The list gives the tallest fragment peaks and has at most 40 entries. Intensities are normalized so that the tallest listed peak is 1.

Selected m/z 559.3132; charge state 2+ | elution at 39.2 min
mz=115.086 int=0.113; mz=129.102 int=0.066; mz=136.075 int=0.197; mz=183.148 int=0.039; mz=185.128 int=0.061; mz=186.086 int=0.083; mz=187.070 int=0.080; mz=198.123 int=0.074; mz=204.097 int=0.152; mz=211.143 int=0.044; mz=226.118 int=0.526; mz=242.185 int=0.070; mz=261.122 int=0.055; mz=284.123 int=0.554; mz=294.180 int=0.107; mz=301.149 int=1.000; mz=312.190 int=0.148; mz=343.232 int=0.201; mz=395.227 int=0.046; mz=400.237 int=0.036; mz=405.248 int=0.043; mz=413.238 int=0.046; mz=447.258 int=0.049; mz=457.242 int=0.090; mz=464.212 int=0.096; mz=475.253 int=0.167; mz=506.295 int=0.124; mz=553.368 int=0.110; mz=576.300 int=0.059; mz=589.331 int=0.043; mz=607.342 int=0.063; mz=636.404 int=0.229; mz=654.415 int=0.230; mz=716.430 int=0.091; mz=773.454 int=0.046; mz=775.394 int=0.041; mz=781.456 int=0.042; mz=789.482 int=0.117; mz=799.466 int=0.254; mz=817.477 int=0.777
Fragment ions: y2 = 204.10 | y3 = 301.15 | y4 = 464.21 | y7 = 775.39 | b2 = 242.19 | b3 = 343.23 | b5 = 553.37 | b6 = 654.42 | b7 = 817.48 | y2-H2O = 186.09 | y2-NH3 = 187.07 | y3-NH3 = 284.12 | b6-H2O = 636.40 | b7-H2O = 799.47 | b7-H2O++ = 400.24 | a7 = 789.48 | PI-CO internal = 183.15 | PQ-CO internal = 198.12 | PI internal = 211.14 | PQ internal = 226.12 | YP internal = 261.12 | LTP-H2O internal = 294.18 | LTP internal = 312.19 | TPIT internal = 413.24 | PITY internal = 475.25 | imm Y = 136.08
Likeliest peptide: KLTPITYPQG [99%]
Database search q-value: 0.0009
Protein match: Ras-related C3 botulinum toxin substrate 1 (Rac1, P63001)
Position in protein: 133-142
Order not shown by the fragments: K1-L2, P4-I5, Q9-G10

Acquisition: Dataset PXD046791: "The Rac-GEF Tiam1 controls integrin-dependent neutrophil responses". Sample source (organism): Mus musculus. The study asks how the Rac-GEF Tiam1 controls neutrophil adhesion, migration and effector responses. Proteins binding nucleotide-free GST-Rac1-G15A were pulled down from fMLP-stimulated wild type and Tiam1 knockout mouse neutrophils and identified by mass spectrometry. Sample details: material: neutrophils; treatment: fMLP; bait GST-Rac1-G15A; extract: GST-Rac1-G15A pull-down, high-pH reversed-phase fractions. Proteolytic enzyme: trypsin. Fragmentation was carried out by HCD, with Orbitrap Fusion Lumos as the instrument.